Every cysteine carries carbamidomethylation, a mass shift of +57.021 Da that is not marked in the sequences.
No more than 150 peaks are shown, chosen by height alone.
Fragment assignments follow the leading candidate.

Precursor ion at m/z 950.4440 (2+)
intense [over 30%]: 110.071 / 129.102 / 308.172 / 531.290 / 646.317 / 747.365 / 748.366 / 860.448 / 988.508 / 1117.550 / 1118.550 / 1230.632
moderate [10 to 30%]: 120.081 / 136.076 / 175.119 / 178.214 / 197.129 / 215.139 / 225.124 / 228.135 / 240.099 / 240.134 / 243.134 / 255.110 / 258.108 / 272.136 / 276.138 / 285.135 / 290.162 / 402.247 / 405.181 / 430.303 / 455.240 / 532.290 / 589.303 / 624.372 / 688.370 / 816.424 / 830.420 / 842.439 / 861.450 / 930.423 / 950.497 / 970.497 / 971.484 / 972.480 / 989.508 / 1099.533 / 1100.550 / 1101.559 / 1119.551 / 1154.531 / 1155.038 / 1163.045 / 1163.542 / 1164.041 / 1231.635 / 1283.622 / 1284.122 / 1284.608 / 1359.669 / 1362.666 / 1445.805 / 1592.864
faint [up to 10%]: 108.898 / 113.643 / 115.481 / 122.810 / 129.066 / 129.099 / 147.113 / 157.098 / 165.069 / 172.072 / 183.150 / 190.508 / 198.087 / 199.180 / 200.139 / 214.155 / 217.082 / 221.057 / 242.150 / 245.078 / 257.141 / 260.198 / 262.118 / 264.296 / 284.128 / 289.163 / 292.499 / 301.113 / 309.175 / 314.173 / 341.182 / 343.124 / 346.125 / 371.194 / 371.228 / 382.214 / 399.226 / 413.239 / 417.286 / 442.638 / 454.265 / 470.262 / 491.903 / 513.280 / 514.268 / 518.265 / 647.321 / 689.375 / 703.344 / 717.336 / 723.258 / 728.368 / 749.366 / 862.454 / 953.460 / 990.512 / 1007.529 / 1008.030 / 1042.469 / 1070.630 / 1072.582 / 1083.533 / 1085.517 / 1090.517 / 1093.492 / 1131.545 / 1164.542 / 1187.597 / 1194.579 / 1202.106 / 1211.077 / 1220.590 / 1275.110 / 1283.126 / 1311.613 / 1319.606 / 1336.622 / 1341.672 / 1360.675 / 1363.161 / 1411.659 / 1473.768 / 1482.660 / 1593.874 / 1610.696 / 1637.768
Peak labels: -
Putative peptide: unassigned
Neutral mass: 1898.873 Da

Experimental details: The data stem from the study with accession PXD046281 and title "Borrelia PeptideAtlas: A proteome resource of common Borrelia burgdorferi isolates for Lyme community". Sampled organism(s): Borreliella burgdorferi. Recorded for this sample: run type: fraction series; strain: B31-5A4; extract: total proteome, high pH reversed-phase fractionation; fraction: fraction 13.